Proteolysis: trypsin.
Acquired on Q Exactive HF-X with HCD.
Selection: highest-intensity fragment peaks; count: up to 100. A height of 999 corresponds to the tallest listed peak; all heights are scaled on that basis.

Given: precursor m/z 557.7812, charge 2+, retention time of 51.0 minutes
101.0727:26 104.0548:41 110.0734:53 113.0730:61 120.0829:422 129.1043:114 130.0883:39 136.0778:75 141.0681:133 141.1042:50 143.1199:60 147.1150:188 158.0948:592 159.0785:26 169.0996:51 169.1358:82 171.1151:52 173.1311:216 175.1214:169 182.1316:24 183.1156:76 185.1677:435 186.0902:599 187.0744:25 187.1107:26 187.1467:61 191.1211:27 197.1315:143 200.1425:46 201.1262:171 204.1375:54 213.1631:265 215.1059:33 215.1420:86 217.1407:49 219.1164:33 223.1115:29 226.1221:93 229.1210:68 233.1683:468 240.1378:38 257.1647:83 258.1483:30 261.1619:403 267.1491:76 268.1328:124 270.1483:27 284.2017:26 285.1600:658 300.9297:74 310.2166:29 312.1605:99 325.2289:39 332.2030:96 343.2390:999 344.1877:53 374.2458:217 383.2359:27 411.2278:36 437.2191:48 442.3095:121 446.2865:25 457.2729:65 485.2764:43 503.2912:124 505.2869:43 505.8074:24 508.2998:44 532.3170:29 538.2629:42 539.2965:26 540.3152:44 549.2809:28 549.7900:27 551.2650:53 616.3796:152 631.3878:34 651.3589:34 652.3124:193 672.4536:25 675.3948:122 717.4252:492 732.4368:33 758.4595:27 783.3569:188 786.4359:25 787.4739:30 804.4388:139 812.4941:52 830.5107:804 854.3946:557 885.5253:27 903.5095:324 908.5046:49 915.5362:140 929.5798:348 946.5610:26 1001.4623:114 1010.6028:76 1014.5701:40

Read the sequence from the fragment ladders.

With a charge of 2+, the precursor at m/z 557.7812 amounts to 1113.548 Da as a neutral molecule.

Here is the y series, read from the C-terminus and starting from water plus a proton (19.018):
y1 175.1214: +156.1036 = R
y3 437.2191: +262.0977 = tentatively D + F, or M + M, order unknown
y4 551.2650: +114.0459 = N
y5 652.3124: +101.0474 = T
y6 783.3569: +131.0445 = M
y7 854.3946: +71.0377 = A
y8 1001.4623: +147.0677 = F
Between the last y ion and the whole peptide (MH+): 113.09 = L/I

b ions in order from the N-terminus, measured from a proton (1.007):
b2 261.1619: +260.1546 = tentatively F + L/I, order unknown
b3 332.2030: +71.0411 = A

Together the steps give LFAMTN[gap 262.0977]R, with each open stretch written as its mass. Leu and Ile weigh the same, so both are written L.

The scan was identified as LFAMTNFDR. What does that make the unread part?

Gap 262.0977 -> FD (262.095)
Whole peptide: calculated 1113.528 Da, measured 1113.548.

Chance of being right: 99%
Peak annotations:
- 158.0948: y1-NH3
- 854.3946: y7
- 233.1683: a2
- 120.0829: imm(F)
- 261.1619: b2
- 652.3124: y5
- 783.3569: y6
- 175.1214: y1
- 1001.4623: y8
- 332.2030: b3
- 551.2650: y4
- 437.2191: y3
- 104.0548: imm(M)
Probable second peptide in the scan: NAVLTLELGGK, 2+, precursor 557.84. Ions: y1 147.1150, b2 186.0902, y2 204.1375, b3 285.1600, y4 374.2458, y5 503.2912, y6 616.3796, y7 717.4252, y8 830.5107, y9 929.5798